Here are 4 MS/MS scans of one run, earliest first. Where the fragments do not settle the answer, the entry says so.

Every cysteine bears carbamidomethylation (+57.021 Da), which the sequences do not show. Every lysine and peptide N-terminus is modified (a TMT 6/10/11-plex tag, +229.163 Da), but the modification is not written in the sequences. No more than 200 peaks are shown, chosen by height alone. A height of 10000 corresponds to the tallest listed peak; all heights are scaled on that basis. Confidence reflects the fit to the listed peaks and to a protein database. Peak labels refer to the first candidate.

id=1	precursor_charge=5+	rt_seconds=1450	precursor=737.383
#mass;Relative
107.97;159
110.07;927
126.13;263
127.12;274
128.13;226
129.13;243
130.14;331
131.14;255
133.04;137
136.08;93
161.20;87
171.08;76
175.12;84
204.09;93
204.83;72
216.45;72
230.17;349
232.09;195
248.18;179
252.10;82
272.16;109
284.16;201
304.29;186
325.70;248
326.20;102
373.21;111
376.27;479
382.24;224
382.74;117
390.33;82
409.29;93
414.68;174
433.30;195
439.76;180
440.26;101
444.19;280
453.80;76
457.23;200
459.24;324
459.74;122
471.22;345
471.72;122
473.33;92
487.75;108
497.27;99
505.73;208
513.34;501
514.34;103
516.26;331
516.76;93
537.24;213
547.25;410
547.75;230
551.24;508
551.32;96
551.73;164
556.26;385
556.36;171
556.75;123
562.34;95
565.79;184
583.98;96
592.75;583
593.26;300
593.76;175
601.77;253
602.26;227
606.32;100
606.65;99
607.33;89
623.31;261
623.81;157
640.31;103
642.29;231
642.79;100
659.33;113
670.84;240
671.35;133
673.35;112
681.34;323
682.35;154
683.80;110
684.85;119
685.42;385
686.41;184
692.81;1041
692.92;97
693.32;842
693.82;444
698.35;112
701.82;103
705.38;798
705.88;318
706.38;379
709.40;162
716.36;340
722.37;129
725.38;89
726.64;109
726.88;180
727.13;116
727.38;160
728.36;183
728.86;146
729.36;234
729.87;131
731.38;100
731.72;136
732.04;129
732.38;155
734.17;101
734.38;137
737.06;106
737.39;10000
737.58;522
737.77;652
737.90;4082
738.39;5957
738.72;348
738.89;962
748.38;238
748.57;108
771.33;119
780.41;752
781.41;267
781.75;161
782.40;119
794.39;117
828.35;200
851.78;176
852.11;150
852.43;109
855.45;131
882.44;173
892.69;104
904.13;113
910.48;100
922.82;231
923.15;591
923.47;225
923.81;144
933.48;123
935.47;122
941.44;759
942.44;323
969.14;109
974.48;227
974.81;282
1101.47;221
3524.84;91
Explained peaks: 110.07: imm(H) | 126.13: tag reporter | 127.12: tag reporter | 128.13: tag reporter | 129.13: tag reporter | 130.14: tag reporter | 131.14: tag reporter | 136.08: imm(Y) | 230.17: cleaved tag | 325.70: y3^2 | 326.20: y3^2 M+1 | 376.27: y1 | 382.24: y4^2 | 382.74: y4^2 M+1 | 439.76: y5^2 | 440.26: y5^2 M+1 | 459.24: b6^2 | 459.74: b6^2 M+1 | 487.75: b7^2 | 497.27: y6^2 | 513.34: y2 | 514.34: y2 M+1 | 516.26: b8^2 | 516.76: b8^2 M+1 | 565.79: b9^2 | 623.31: b10^2 | 623.81: b10^2 M+1 | 681.34: b4 | 682.35: b4 M+1 | 737.39: prec^5 | 748.38: b18^3 | 780.41: b5 | 781.41: b5 M+1 | 851.78: y19^3 | 852.11: y19^3 M+1 | 922.82: y22^3 | 923.15: y22^3 M+1 | 933.48: y14^2 | 974.48: b7
Likeliest peptide: NSSYVHGGVDASGKPQEAVYGQN(deam)DIHHK (prob. 0.80) or NSSYVHGGVDASGKPQ(deam)EAVYGQNDIHHK (prob. 0.10)
Measured neutral mass: 3681.879 Da

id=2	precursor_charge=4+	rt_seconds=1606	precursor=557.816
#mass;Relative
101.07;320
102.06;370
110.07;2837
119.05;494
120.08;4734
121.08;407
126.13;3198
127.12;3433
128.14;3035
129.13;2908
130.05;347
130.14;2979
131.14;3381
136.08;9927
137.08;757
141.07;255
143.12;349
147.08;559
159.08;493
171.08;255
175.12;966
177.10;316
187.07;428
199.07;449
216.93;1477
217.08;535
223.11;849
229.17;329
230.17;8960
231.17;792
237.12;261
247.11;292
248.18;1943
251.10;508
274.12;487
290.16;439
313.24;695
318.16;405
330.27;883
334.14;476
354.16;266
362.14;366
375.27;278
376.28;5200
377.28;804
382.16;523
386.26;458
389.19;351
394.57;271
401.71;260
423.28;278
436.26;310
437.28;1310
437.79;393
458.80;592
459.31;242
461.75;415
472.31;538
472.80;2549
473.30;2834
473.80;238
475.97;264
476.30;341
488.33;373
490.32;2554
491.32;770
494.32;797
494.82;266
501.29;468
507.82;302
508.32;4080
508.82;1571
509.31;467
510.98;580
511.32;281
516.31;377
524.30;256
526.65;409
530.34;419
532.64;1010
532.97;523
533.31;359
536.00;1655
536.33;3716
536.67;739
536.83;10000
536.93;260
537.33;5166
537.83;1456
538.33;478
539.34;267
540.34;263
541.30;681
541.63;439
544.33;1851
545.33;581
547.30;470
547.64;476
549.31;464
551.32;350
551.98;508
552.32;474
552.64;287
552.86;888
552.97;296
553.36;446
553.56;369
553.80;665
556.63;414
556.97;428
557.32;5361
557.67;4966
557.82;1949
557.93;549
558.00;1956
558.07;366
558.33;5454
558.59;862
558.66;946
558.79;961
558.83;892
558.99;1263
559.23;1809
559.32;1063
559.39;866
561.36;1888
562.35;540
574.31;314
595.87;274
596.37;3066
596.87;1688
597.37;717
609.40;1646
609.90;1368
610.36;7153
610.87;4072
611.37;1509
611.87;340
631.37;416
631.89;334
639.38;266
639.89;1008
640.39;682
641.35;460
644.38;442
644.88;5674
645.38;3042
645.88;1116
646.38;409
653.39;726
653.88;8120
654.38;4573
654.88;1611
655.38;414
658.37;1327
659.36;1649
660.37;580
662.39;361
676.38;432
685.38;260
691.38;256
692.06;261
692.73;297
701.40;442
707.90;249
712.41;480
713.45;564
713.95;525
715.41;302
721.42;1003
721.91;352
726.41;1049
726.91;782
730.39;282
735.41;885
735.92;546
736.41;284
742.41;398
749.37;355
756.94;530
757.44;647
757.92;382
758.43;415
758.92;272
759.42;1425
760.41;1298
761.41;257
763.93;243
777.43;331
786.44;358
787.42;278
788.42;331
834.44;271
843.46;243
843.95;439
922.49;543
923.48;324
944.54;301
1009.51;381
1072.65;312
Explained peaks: 101.07: imm(Q) | 120.08: imm(F) | 121.08: imm(F) M+1 | 126.13: tag reporter | 127.12: tag reporter | 128.14: tag reporter | 129.13: tag reporter | 130.14: tag reporter | 131.14: tag reporter | 136.08: imm(Y) | 137.08: imm(Y) M+1 | 141.07: internal TG-H2O | 159.08: internal TG | 171.08: internal T(-h2o)D-CO | 187.07: internal DA | 199.07: internal T(-h2o)D | 223.11: internal SY-CO | 230.17: cleaved tag | 231.17: cleaved tag M+1 | 247.11: internal YT(-h2o) | 251.10: internal SY | 334.14: internal SYT(-h2o) | 362.14: internal YT(-h2o)D | 376.28: y1 | 377.28: y1 M+1 | 437.28: b4^2 | 437.79: b4^2 M+1 | 461.75: y6^2 | 472.31: y2-H2O | 472.80: b5^2 | 473.30: y2-NH3 | 490.32: y2 | 508.32: b6^2 | 508.82: b6^2 M+1 | 536.83: b7^2 | 537.33: b7^2 M+1 | 537.83: b7^2 M+2 | 538.33: b7^2 M+3 | 544.33: y3-NH3 | 545.33: y3-NH3 M+1 | 553.56: prec-NH3^4 | 561.36: y3 | 610.36: b8^2 | 610.87: b8^2 M+1 | 611.37: b8^2 M+2 | 611.87: b8^2 M+3 | 644.88: b9-H2O^2 | 645.38: b9-H2O^2 M+1 | 645.88: b9-H2O^2 M+2 | 646.38: b9-H2O^2 M+3 | 653.88: b9^2 | 654.38: b9^2 M+1 | 654.88: b9^2 M+2 | 655.38: b9^2 M+3 | 658.37: y4-H2O | 659.36: y4-NH3 | 676.38: y4 | 726.41: b10-H2O^2 | 726.91: b10-H2O^2 M+1 | 735.41: b10^2 | 735.92: b10^2 M+1 | 759.42: y5 | 834.44: b12^2 | 922.49: y6 | 1009.51: y7 | 1072.65: b7
Likeliest peptide: KTGQAAGFSYT(-h2o)DANK (prob. 0.55) or KTGQAAGFSYTD(-h2o)ANK (prob. 0.30)
Measured neutral mass: 2227.235 Da

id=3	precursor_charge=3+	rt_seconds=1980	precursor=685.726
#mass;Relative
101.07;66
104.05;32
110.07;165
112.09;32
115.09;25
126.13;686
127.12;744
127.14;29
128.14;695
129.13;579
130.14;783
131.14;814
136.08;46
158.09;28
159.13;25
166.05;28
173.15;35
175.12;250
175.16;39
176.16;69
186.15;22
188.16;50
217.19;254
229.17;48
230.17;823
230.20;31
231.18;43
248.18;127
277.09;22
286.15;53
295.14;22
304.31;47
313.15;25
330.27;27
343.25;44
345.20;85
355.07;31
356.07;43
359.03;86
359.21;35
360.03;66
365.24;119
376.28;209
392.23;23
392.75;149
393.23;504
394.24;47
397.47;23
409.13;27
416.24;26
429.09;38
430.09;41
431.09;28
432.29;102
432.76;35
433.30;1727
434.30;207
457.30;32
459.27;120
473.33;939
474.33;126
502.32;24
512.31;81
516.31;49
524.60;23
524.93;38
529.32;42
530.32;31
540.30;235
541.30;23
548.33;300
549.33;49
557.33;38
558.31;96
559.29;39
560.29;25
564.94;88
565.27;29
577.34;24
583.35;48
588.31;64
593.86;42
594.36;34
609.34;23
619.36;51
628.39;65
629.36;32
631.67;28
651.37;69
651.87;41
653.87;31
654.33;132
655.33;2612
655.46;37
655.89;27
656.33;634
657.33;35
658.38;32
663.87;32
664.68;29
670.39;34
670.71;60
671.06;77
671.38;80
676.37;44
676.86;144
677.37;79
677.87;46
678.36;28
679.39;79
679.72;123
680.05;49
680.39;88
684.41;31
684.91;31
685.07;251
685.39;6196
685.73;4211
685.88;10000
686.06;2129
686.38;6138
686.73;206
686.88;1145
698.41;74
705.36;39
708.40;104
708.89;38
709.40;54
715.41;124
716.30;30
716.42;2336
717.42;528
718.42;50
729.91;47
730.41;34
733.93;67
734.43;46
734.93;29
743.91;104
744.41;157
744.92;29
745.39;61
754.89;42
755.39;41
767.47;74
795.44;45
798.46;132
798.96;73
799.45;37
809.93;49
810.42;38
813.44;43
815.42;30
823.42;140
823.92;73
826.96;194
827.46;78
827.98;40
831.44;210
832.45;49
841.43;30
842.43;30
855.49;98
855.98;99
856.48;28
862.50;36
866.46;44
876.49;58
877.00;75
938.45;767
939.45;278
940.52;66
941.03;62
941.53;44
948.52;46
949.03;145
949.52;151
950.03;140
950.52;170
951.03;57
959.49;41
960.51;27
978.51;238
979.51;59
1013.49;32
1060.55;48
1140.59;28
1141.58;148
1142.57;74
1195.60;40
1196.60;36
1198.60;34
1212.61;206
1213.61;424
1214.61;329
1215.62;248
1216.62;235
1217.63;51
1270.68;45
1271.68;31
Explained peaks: 101.07: imm(Q) | 112.09: imm(R-NH3) | 126.13: tag reporter | 127.12: tag reporter | 127.14: tag reporter | 128.14: tag reporter | 129.13: tag reporter | 130.14: tag reporter | 131.14: tag reporter | 158.09: y1-NH3 | 175.12: y1 | 230.17: cleaved tag | 231.18: cleaved tag M+1 | 286.15: y2-NH3 | 345.20: b1 | 392.75: b5^2 | 416.24: b2 | 432.76: b6-NH3^2 | 459.27: y4 | 529.32: b3 | 583.35: b9-NH3^2 | 588.31: y5 | 628.39: b4 | 655.89: b10^2 | 679.39: prec-H2O^3 | 679.72: prec-NH3^3 | 685.39: prec^3 | 685.73: prec^3 M+1 | 686.06: prec^3 M+2 | 733.93: b12^2 | 734.43: b12^2 M+1 | 734.93: b12^2 M+2 | 744.41: y7 | 767.47: b5-NH3 | 798.46: b13^2 | 798.96: b13^2 M+1 | 799.45: b13^2 M+2 | 826.96: b14^2 | 827.46: b14^2 M+1 | 855.49: y16^2 | 876.49: b15^2 | 940.52: b16^2 | 941.03: b16^2 M+1 | 941.53: b16^2 M+2 | 959.49: y9 | 1060.55: y10 | 1270.68: y12 | 1271.68: y12 M+1
Likeliest peptide: DALVRPLTSQGVEGVQR selected as M+1 (prob. 0.90)
Bonds covered: 13 of 16
Measured neutral mass: 2054.156 Da (M+1 peak)

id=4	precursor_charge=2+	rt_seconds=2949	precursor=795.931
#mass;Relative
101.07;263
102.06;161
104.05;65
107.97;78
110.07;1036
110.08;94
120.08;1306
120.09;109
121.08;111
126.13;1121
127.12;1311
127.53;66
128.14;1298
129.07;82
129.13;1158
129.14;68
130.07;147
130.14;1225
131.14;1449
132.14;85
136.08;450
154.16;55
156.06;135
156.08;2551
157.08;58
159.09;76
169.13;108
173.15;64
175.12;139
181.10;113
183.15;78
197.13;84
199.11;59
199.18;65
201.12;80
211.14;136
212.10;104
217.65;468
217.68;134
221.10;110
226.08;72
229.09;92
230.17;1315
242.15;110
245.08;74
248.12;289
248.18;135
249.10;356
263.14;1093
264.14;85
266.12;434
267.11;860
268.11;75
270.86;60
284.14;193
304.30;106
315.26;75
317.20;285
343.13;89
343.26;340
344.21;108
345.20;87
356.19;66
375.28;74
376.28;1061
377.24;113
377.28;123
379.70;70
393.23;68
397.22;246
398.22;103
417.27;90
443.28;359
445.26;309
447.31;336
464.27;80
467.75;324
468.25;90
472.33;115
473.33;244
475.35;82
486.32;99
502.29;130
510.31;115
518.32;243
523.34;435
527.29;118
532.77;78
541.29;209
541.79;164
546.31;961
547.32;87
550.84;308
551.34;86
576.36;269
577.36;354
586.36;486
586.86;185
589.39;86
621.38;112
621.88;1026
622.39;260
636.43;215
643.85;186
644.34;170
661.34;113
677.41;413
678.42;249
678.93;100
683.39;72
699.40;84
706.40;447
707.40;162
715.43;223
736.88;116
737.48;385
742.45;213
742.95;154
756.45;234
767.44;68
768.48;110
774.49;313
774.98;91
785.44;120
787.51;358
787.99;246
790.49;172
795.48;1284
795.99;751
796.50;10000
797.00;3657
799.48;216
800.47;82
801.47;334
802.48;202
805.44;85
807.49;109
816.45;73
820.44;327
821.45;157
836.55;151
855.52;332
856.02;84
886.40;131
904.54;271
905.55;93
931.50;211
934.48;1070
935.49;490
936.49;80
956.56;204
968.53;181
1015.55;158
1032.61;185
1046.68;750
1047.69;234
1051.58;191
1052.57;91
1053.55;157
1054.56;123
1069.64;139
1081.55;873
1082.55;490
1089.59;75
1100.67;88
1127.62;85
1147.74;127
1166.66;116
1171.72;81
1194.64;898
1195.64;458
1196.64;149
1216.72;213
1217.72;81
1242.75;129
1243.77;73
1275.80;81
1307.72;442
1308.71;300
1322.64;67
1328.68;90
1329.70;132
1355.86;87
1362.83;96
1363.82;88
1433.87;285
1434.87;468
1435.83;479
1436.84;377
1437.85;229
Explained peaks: 101.07: imm(Q) | 102.06: imm(E) | 110.07: imm(H) | 120.08: imm(F) | 121.08: imm(F) M+1 | 126.13: tag reporter | 127.12: tag reporter | 128.14: tag reporter | 129.13: tag reporter | 129.14: tag reporter | 130.14: tag reporter | 131.14: tag reporter | 132.14: tag reporter M+1 | 156.08: y1 | 157.08: y1 M+1 | 230.17: cleaved tag | 266.12: y2-H2O | 267.11: y2-NH3 | 268.11: y2-NH3 M+1 | 284.14: y2 | 377.24: b1 | 397.22: y3 | 464.27: b2 | 510.31: y4 | 577.36: b3 | 706.40: b4 | 707.40: b4 M+1 | 820.44: b5 | 934.48: b6 | 935.49: b6 M+1 | 936.49: b6 M+2 | 1081.55: b7 | 1082.55: b7 M+1 | 1194.64: b8 | 1195.64: b8 M+1 | 1196.64: b8 M+2 | 1307.72: b9
Likeliest peptide: FSLENNFLLQH (prob. 0.99)
Bonds covered: 10 of 10
Measured neutral mass: 1589.847 Da

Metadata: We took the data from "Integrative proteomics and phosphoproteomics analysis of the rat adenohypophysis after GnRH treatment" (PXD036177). Taxon: Rattus norvegicus. Experimental condition: material: adenohypophysis; multiplexed conditions: negative control and GnRH (gonadorelin) treated. Digestion protease: trypsin. Data were collected with HCD fragmentation on Q Exactive HF.